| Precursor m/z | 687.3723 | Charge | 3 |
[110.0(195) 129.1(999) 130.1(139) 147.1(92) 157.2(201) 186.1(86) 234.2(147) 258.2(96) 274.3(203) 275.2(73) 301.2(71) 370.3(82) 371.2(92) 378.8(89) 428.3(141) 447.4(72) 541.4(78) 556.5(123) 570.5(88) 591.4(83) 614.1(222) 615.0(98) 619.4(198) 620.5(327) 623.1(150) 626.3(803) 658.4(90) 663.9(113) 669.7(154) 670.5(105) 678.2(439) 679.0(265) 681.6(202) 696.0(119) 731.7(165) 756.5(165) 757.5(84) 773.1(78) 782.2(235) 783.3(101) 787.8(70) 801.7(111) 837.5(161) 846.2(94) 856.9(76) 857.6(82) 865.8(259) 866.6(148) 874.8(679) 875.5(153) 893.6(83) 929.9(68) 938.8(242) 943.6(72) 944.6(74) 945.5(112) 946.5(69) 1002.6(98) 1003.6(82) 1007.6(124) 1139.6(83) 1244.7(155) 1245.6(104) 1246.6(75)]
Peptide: ALKGQTAGVQVNHHGSSLQK (99%)
Modifications: none
Mass error: +1.4 ppm
Share of listed intensity explained: 50%
Protein's organism: Toxoplasma gondii
Observed mass: 2059.095 Da
Matched peaks:
110.0,immonium H
129.1,y1-H2O
147.1,y1
157.2,a2 or b3²⁺
258.2,y2-NH3
370.3,b4 or y3-H2O
371.2,y3-NH3
378.8,y7²⁺
447.4,y8²⁺
619.4,y6
626.3,y18³⁺
663.9,y19³⁺
681.6,precursor-H2O³⁺
696.0,y13²⁺
731.7,y14²⁺
756.5,y7
757.5,y7 M+1
773.1,y15-H2O²⁺
782.2,y15²⁺
846.2,y16²⁺
874.8,y17²⁺
893.6,b18²⁺ or y8
938.8,y18²⁺
1007.6,y9

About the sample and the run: The sample under study is from Toxoplasma gondii. Digestion protease: trypsin. Recorded on Orbitrap Eclipse. Fragment m/z values are accurate only to about 0.5.